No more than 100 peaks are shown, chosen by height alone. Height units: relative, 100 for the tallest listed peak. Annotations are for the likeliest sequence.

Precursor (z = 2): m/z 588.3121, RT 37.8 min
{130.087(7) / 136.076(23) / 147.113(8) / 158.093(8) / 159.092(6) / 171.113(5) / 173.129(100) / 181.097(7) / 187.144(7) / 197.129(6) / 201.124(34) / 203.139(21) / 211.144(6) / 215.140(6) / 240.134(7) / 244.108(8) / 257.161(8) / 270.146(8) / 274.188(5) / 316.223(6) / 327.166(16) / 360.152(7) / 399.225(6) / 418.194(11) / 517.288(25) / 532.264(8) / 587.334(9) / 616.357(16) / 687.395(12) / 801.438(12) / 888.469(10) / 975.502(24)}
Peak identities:
| m/z | ion |
|---|---|
| 173.129 | a2 |
| 201.124 | b2 |
| 517.288 | y4 |
| 975.502 | y9 |
| 616.357 | y5 |
| 801.438 | y7 |
| 687.395 | y6 |
| 888.469 | y8 |
| 158.093 | y1-NH3 |
| 257.161 | y2-NH3 |
| 244.108 | internal GW |
| 270.146 | b3-H2O |
| 360.152 | internal SSNA |
| 159.092 | imm. W |
| 274.188 | y2 |
| 171.113 | internal AV |
Candidate: SLSSNAVGWVR
Est. probability: 99%
Competing matches: none in contention
Modifications: none
Theoretical neutral mass: 1174.6095 Da
Mass error: +0.1 ppm
Matched intensity: 65%
Bonds covered: 7 of 10
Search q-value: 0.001
From protein: Ig-like domain-containing protein (A0A3Q2HY39)
Organism: Equus caballus
Measured neutral mass: 1174.610 Da
Cleavage: one end was not made by the enzyme

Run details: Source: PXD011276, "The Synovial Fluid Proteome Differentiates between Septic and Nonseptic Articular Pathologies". Sample source (organism): Equus caballus. Sample details: material: synovial fluid; health: healthy; collection: post mortem, abattoir; extract: ProteoMiner low-abundance protein enrichment, on-bead tryptic digest. Proteins were proteolysed with trypsin. Spectra were acquired on Q Exactive.